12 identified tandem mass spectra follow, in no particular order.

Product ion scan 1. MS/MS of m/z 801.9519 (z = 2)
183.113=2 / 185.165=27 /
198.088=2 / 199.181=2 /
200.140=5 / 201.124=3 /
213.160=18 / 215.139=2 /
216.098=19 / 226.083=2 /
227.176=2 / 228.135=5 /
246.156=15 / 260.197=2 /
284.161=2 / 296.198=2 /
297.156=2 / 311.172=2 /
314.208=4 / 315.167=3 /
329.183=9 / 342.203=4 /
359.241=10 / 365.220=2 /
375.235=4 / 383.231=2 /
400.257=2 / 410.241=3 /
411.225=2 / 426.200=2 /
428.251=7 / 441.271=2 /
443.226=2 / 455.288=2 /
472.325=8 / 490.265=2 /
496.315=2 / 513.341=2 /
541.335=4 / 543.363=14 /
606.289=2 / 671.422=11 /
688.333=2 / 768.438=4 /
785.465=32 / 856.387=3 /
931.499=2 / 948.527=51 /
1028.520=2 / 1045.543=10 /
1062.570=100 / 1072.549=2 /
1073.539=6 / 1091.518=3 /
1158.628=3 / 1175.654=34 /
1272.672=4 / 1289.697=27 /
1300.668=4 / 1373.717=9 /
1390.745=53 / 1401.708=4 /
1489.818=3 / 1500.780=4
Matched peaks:
1062.570	y9
1390.745	y12
948.527	y8
1175.654	y10
785.465	y7
1289.697	y11
185.165	a2
216.098	internal TN
213.160	b2
246.156	y2
543.363	y5
671.422	y6
1045.543	y9-NH3
359.241	y3
1373.717	y12-NH3
329.183	internal TNL
472.325	y4
428.251	b4
200.140	internal NL-CO
228.135	internal NL
541.335	b5
314.208	b3
768.438	y7-NH3
1272.672	y11-NH3
410.241	b4-H2O
315.167	internal VTN
1158.628	y10-NH3
201.124	internal VT
1489.818	y13
296.198	b3-H2O
297.156	internal VTN-H2O
400.257	a4
513.341	a5
183.113	internal VT-H2O
311.172	internal TNL-H2O
198.088	internal TN-H2O
199.181	internal LI-CO
931.499	y8-NH3
443.226	internal TNLN
411.225	b4-NH3
227.176	internal LI
Likeliest peptide: IVTNLNYNQALIAR
Confidence: 99%
Calculated monoisotopic mass: 1601.8889 Da
Mass error: +0.2 ppm

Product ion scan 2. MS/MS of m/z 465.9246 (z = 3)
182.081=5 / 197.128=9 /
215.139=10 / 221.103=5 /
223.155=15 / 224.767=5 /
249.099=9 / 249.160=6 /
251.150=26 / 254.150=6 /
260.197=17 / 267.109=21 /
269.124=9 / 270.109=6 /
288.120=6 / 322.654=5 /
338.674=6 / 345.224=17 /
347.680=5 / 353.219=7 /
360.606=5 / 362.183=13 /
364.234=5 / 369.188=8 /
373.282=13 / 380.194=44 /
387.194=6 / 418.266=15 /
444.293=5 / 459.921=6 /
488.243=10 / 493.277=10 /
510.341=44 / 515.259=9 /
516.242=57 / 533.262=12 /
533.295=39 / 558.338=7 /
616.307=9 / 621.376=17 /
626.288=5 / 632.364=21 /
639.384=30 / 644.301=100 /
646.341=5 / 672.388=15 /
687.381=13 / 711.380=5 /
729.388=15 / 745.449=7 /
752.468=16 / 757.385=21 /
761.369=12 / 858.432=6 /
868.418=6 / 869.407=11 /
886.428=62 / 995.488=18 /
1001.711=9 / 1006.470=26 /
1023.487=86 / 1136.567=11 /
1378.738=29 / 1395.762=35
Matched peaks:
644.301	b5
1023.487	b8
886.428	b7
516.242	b4
510.341	y4
380.194	internal IEH
1395.762	precursor
639.384	y5
251.150	internal HI
1006.470	b8-NH3
267.109	internal EH
757.385	b6
995.488	a8
260.197	y2
621.376	y5-H2O
752.468	y6
223.155	internal HI-CO
729.388	a6
373.282	y3
362.183	internal IEH-H2O
869.407	b7-NH3
1136.567	b9
493.277	internal IEHI
249.099	internal EH-H2O
515.259	internal RTEQ
616.307	a5
269.124	b2-NH3
369.188	b3-H2O
868.418	b7-H2O
858.432	a7
459.921	precursor-H2O^3
322.654	b5^2
364.234	internal HIL
626.288	b5-H2O
Likeliest peptide: ERTEQIEHILK
Confidence: 99%
Calculated monoisotopic mass: 1394.7518 Da
Mass error: +0.1 ppm

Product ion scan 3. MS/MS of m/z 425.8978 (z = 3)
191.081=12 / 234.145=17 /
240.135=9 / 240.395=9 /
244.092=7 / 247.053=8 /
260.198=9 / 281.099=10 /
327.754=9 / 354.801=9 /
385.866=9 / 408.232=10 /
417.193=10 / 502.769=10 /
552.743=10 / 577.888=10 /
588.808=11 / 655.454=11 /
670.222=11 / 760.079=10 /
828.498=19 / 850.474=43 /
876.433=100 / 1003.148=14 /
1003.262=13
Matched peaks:
876.433	y8
234.145	y2
588.808	y11^2
502.769	y9^2
Likeliest peptide: VATKPSIESESK
Confidence: 90%
Calculated monoisotopic mass: 1274.6718 Da
Mass error: -0.2 ppm

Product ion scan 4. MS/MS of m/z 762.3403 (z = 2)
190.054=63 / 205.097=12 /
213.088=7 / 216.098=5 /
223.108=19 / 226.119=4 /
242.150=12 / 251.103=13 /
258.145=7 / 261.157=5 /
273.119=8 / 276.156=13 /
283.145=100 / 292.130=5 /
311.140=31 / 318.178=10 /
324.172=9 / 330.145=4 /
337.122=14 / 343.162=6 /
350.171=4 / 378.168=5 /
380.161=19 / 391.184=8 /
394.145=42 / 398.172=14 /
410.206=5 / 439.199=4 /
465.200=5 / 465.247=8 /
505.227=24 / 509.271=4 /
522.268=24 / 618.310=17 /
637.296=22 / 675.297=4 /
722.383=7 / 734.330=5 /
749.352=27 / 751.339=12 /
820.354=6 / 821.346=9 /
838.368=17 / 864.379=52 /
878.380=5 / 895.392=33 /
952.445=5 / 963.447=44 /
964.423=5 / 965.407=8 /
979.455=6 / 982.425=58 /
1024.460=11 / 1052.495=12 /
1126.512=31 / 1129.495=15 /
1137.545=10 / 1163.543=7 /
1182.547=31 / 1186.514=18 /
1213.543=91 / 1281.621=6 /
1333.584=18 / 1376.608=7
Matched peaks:
283.145	a2
1213.543	y10
864.379	y7
963.447	y8
311.140	b2
1126.512	y9
749.352	y6
505.227	y4
380.161	b3-H2O
223.108	internal YS-CO
618.310	y5
398.172	b3
251.103	internal YS
276.156	y2
391.184	y3
258.145	y2-H2O
1376.608	y11
343.162	internal LND
465.200	internal SYVD
378.168	internal YVD
350.171	internal SYV
Likeliest peptide: FYSYVDMLNDEK
Confidence: 99%
Calculated monoisotopic mass: 1522.6650 Da
Mass error: +0.7 ppm

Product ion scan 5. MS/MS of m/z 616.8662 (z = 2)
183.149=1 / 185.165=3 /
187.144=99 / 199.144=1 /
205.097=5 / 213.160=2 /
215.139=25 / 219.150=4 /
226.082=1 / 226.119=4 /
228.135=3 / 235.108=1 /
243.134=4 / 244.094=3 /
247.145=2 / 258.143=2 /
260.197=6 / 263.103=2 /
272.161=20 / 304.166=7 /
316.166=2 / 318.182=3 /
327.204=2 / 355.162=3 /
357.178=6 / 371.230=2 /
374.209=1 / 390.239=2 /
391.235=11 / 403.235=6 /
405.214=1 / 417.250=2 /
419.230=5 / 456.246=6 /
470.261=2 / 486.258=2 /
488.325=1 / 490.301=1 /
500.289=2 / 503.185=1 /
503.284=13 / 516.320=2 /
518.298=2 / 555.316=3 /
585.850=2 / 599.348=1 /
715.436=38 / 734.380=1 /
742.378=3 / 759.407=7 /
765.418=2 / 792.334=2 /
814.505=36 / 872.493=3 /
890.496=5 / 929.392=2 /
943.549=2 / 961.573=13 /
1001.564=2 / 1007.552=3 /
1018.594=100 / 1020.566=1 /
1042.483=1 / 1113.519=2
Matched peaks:
1018.594	y9
187.144	a2
715.436	y6
814.505	y7
215.139	b2
272.161	b3
961.573	y8
503.284	y4
391.235	a4
304.166	internal GFV
456.246	internal VINE
403.235	internal GFVV
357.178	internal INE
260.197	y2
419.230	b4
205.097	internal GF
243.134	internal EI
219.150	internal FV-CO
244.094	internal NE
228.135	internal IN
185.165	internal VI-CO
318.182	internal LGF
486.258	y4-NH3
327.204	internal VIN
500.289	b5-H2O
1001.564	y9-NH3
213.160	internal VI
247.145	internal FV
518.298	b5
470.261	internal INEI
417.250	internal LGFV
371.230	y3-H2O
490.301	a5
226.082	internal NE-H2O
199.144	internal VV
Likeliest peptide: TLGFVVINEIK
Confidence: 99%
Calculated monoisotopic mass: 1231.7176 Da
Mass error: +0.2 ppm

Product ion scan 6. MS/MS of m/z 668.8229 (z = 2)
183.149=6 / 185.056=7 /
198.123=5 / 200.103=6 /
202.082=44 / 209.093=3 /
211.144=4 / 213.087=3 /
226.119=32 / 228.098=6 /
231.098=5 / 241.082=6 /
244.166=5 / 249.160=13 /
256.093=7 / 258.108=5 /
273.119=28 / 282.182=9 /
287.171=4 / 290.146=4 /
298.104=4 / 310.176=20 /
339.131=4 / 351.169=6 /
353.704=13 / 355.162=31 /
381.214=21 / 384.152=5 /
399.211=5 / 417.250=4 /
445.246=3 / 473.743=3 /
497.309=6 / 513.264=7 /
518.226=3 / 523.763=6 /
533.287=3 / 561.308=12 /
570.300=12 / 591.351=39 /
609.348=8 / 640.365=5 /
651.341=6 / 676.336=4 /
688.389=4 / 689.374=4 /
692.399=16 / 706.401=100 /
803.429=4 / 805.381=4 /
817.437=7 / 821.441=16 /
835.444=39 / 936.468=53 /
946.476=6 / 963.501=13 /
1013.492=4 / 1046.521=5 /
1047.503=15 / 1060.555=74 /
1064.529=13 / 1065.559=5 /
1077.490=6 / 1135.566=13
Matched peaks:
936.468	y8
202.082	b2
591.351	y5
273.119	b3
381.214	y3
310.176	y2
692.399	y6
821.441	y7
1047.503	y9-NH3
1064.529	y9
1135.566	y10
282.182	internal PIA
185.056	b2-NH3
256.093	b3-NH3
523.763	y9-H2O^2
384.152	b4-NH3
1046.521	y9-H2O
803.429	y7-H2O
445.246	internal PIAY
Likeliest peptide: SNAQDETPIAYK
Confidence: 99%
Calculated monoisotopic mass: 1335.6307 Da
Mass error: +0.4 ppm

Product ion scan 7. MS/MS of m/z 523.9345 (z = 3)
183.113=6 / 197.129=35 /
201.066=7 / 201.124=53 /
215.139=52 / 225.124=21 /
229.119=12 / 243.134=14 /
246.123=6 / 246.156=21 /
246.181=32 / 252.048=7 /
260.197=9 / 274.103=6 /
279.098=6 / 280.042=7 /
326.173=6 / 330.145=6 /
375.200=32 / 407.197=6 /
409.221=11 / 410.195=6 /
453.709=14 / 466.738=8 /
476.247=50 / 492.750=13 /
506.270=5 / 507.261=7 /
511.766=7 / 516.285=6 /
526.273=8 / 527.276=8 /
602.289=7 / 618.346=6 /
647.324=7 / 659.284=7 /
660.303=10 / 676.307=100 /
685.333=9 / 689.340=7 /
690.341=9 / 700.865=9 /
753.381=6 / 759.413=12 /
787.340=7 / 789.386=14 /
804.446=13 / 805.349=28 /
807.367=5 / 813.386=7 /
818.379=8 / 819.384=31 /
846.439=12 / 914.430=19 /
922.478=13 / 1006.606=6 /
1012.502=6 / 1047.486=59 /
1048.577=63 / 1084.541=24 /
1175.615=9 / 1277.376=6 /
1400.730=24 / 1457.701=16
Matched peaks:
201.124	b2
1084.541	y10
914.430	y8
685.333	y13^2
689.340	b14-H2O^2
813.386	y7
183.113	b2-H2O
407.197	y7^2
Likeliest peptide: ISGEVAVTHSGDLER
Confidence: 90%
Calculated monoisotopic mass: 1568.7794 Da
Mass error: +1.4 ppm

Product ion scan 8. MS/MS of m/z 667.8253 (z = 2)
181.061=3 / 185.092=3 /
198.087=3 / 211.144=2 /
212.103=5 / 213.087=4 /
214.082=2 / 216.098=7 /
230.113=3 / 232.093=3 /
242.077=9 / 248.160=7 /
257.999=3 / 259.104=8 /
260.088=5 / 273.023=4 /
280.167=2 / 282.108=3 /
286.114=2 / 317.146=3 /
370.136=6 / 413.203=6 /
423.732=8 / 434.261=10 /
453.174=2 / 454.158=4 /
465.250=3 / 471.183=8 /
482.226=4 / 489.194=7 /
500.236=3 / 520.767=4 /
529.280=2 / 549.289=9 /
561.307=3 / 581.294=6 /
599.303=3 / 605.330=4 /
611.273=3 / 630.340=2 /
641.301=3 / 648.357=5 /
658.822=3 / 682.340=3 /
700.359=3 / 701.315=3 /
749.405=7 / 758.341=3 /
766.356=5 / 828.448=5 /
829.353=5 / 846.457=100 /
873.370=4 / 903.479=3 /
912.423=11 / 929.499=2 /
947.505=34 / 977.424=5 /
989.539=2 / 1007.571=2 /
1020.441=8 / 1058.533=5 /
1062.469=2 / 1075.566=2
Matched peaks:
846.457	y8
947.505	y9
434.261	y4
549.289	y5
242.077	b3-H2O
471.183	b5-H2O
423.732	y8^2
749.405	y7
489.194	b5
216.098	internal SQ
248.160	y2
413.203	internal PTVD
370.136	b4-H2O
260.088	b3
648.357	y6
212.103	internal QT-H2O
1058.533	y10-NH3
828.448	y8-H2O
465.250	y9-H2O^2
317.146	internal SQT
232.093	a3
198.087	internal SQ-H2O
599.303	internal PTVDSV
500.236	internal PTVDS
658.822	precursor-H2O^2
230.113	internal QT
1075.566	y10
630.340	y6-H2O
529.280	y10-H2O^2
929.499	y9-H2O
Likeliest peptide: DGSQTPTVDSVTK
Confidence: 99%
Calculated monoisotopic mass: 1333.6361 Da
Mass error: -0.1 ppm

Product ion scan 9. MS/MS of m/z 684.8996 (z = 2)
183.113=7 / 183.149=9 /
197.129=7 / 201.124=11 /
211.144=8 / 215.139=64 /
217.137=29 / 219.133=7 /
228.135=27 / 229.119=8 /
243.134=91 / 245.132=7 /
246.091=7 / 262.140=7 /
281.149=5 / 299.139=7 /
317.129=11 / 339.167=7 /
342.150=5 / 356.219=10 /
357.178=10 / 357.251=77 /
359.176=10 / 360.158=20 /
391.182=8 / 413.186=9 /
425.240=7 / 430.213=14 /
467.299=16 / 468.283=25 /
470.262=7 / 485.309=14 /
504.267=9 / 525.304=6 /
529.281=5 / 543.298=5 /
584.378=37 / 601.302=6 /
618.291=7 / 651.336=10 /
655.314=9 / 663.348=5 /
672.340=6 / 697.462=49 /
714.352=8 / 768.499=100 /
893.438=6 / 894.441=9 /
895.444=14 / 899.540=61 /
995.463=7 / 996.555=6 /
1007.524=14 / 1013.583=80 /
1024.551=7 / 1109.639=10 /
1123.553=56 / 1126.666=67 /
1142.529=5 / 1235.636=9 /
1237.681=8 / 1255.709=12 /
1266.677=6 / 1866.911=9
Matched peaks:
768.499	y7
243.134	b2
1013.583	y9
357.251	y3
1126.666	y10
215.139	a2
899.540	y8
697.462	y6
584.378	y5
228.135	internal LN
468.283	y4-NH3
467.299	y4-H2O
430.213	internal LNMA
485.309	y4
1255.709	y11
317.129	internal NMA
359.176	internal LNM
356.219	b3
357.178	internal ELN
1109.639	y10-NH3
183.149	internal PI-CO
655.314	b6-NH3
211.144	internal PI
339.167	internal ELN-H2O
246.091	internal NM
470.262	b4
996.555	y9-NH3
672.340	b6
601.302	b5
Likeliest peptide: LELNMAIVQPIK
Confidence: 99%
Calculated monoisotopic mass: 1367.7847 Da
Mass error: -0.0 ppm

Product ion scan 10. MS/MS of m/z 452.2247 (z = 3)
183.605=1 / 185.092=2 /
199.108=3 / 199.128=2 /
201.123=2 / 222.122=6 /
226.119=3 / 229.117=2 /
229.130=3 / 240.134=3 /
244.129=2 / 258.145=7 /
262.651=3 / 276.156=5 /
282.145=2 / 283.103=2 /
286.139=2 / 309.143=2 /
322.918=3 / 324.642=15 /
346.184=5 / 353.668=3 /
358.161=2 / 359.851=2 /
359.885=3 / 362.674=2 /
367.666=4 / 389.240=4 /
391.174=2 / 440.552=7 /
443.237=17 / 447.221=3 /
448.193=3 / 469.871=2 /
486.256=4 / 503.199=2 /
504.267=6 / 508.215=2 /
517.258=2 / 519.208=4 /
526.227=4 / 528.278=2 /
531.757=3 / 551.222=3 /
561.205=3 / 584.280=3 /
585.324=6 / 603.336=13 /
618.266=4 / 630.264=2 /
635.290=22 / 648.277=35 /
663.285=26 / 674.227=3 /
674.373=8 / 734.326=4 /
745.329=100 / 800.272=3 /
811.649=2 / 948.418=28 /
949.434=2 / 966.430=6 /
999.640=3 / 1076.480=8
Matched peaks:
948.418	b9-H2O
663.285	b6-H2O
603.336	y5
674.373	y6
258.145	y2-H2O
504.267	y4
585.324	y5-H2O
966.430	b9
276.156	y2
526.227	b5-H2O
734.326	b7-H2O
367.666	b7-H2O^2
486.256	y4-H2O
389.240	y3
286.139	internal AVD
358.161	internal DLE
283.103	b3-H2O
Likeliest peptide: EGNKDHAVDLEK
Confidence: 90%
Calculated monoisotopic mass: 1353.6525 Da
Mass error: -0.1 ppm

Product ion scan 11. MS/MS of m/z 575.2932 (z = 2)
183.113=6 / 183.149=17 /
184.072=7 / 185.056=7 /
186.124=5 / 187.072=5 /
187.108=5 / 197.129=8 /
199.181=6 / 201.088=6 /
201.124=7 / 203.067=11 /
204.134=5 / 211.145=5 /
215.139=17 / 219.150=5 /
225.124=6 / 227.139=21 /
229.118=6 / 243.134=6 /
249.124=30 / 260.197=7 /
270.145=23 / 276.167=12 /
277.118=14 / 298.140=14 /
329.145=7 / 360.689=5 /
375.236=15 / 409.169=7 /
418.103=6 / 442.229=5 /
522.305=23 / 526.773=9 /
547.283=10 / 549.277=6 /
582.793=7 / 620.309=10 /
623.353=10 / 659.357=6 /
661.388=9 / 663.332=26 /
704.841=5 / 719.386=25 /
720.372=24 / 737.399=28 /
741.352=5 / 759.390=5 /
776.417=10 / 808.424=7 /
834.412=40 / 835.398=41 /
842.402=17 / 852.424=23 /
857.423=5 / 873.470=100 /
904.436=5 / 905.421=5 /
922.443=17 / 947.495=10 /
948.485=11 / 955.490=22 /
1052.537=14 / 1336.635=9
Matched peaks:
873.470	y8
249.124	a2
663.332	y6
277.118	b2
776.417	y7
759.390	y7-NH3
Likeliest peptide: FEPLNSDLSK
Confidence: 90%
Calculated monoisotopic mass: 1148.5714 Da
Mass error: +0.4 ppm

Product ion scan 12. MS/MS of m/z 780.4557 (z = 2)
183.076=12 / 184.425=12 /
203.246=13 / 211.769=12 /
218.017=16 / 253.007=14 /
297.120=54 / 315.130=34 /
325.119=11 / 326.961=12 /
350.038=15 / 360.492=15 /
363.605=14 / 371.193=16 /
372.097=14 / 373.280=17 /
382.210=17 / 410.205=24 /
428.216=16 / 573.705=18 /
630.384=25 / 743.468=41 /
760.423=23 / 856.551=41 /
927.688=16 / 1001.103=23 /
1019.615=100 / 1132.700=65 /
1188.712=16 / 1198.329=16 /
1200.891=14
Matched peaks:
1019.615	y8
1132.700	y9
297.120	b3-H2O
743.468	y6
856.551	y7
315.130	b3
630.384	y5
410.205	b4-H2O
373.280	y3
428.216	b4
371.193	internal LQE
183.076	b2-H2O
Likeliest peptide: EANLLYILQEIIK
Confidence: 99%
Calculated monoisotopic mass: 1558.8970 Da
Mass error: -0.1 ppm

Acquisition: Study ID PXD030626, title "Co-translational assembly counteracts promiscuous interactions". Source organism: Saccharomyces cerevisiae. Protease: trypsin. The instrument in this experiment was Orbitrap Fusion Lumos. Note that fragments of known charge are reported as if singly charged.